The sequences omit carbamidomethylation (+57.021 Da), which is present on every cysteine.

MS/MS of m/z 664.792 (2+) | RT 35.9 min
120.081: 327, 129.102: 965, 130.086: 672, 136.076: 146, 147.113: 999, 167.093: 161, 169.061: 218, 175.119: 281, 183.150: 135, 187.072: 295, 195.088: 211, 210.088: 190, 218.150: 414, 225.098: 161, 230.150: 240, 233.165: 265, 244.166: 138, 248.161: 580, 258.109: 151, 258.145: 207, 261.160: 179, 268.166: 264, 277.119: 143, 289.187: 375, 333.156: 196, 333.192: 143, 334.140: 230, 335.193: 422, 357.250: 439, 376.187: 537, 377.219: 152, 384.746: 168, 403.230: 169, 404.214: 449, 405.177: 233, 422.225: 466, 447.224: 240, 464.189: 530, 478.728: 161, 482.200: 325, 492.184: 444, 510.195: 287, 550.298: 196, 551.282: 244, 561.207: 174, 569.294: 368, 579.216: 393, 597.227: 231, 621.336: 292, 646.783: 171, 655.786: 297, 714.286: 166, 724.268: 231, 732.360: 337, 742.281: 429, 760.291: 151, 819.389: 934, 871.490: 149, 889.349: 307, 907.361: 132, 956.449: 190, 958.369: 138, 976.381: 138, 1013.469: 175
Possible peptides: {"EGEGHSYFSSTK": "very strong"}
Chemical formula: C57H81N15O22
Theoretical neutral mass: 1327.5681 Da
Explained intensity: 62%
Bonds covered: 10 of 11
Protein match: 3',5'-cyclic-AMP phosphodiesterase 4B (PDE4B, Q07343)
Organism: Homo sapiens
Order taken from the database: E1-G2
Marked peaks: 147.113 -> y(1), 248.161 -> y(2), 335.193 -> y(3), 422.225 -> y(4), 569.294 -> y(5), 732.360 -> y(6), 819.389 -> y(7), 956.449 -> y(8), 478.728 -> y(8)++, 1013.469 -> y(9), 187.072 -> b(2), 510.195 -> b(5), 597.227 -> b(6), 760.291 -> b(7), 907.361 -> b(8), 129.102 -> y(1)-H2O, 130.086 -> y(1)-NH3, 230.150 -> y(2)-H2O, 404.214 -> y(4)-H2O, 551.282 -> y(5)-H2O, 169.061 -> b(2)-H2O, 492.184 -> b(5)-H2O, 579.216 -> b(6)-H2O, 742.281 -> b(7)-H2O, 889.349 -> b(8)-H2O, 976.381 -> b(9)-H2O, 482.200 -> a(5), 655.786 -> parent-H2O++, 167.093 -> int GH-CO, 195.088 -> int GH, 225.098 -> int HS, 120.081 -> imm F, 136.076 -> imm Y

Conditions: Material from Homo sapiens was analysed. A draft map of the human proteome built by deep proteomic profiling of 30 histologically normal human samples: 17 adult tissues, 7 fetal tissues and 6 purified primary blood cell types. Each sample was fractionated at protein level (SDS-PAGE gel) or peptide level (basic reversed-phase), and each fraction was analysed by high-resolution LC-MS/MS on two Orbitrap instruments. Conditions of this sample: clinical group: histologically normal; time: fetal; material: brain; extract: basic reversed-phase peptide fractionation; method: basic reversed-phase fractionation, LTQ Orbitrap Elite; fraction: 09. Proteins were subjected to digestion with trypsin. Fragmentation by HCD.